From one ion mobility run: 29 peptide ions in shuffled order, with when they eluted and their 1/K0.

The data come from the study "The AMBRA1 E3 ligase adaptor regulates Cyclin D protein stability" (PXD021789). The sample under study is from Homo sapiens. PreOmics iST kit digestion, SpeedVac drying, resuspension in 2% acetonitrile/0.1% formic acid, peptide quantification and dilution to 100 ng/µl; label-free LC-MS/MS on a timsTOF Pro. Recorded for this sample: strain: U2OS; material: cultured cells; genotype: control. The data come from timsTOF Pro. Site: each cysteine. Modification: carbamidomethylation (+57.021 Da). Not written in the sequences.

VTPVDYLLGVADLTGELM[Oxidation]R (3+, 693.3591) RT 40.3 min; 1/K0 = 0.973
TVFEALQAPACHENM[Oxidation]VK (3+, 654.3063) RT 17.5 min; 1/K0 = 0.884
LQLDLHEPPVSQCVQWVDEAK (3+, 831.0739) RT 25.4 min; 1/K0 = 0.969
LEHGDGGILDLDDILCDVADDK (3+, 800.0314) RT 33.9 min; 1/K0 = 0.949
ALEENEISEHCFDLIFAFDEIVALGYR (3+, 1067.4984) RT 43.9 min; 1/K0 = 1.064
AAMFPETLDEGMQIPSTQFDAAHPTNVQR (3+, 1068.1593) RT 27.1 min; 1/K0 = 1.080
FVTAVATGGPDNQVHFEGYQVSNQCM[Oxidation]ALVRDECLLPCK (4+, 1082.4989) RT 25.5 min; 1/K0 = 1.178
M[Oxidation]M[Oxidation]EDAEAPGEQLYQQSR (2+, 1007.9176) RT 13.7 min; 1/K0 = 1.144
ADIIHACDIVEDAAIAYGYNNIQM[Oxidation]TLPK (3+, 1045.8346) RT 32.9 min; 1/K0 = 1.258
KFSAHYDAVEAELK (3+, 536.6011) RT 14.6 min; 1/K0 = 0.898
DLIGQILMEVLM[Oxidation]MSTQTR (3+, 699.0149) RT 47.2 min; 1/K0 = 0.954
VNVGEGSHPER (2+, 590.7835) RT 0.0 min; 1/K0 = 0.915
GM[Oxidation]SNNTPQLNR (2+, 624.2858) RT 4.7 min; 1/K0 = 0.904
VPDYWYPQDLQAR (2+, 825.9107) RT 22.5 min; 1/K0 = 1.091
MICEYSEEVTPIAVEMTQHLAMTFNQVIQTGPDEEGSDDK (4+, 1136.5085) RT 40.8 min; 1/K0 = 1.195
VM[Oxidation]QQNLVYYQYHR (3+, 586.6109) RT 14.3 min; 1/K0 = 0.875
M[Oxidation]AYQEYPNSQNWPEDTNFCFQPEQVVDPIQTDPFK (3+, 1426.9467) RT 33.0 min; 1/K0 = 1.195
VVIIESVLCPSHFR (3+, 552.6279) RT 24.9 min; 1/K0 = 0.855
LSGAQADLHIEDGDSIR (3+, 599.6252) RT 16.1 min; 1/K0 = 0.885
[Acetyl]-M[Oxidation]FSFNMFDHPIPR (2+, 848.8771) RT 30.1 min; 1/K0 = 1.133
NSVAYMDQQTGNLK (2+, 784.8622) RT 12.9 min; 1/K0 = 1.030
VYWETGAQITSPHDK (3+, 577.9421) RT 15.9 min; 1/K0 = 0.869
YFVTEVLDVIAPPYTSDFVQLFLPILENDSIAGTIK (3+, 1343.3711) RT 47.1 min; 1/K0 = 1.229
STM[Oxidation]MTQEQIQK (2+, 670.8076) RT 6.2 min; 1/K0 = 0.953
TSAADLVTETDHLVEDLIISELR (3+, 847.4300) RT 46.6 min; 1/K0 = 0.968
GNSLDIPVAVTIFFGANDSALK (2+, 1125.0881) RT 39.5 min; 1/K0 = 1.258
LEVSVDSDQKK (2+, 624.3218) RT 6.9 min; 1/K0 = 0.961
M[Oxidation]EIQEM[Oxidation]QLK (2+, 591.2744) RT 8.0 min; 1/K0 = 0.912
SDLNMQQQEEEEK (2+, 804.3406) RT 7.7 min; 1/K0 = 1.025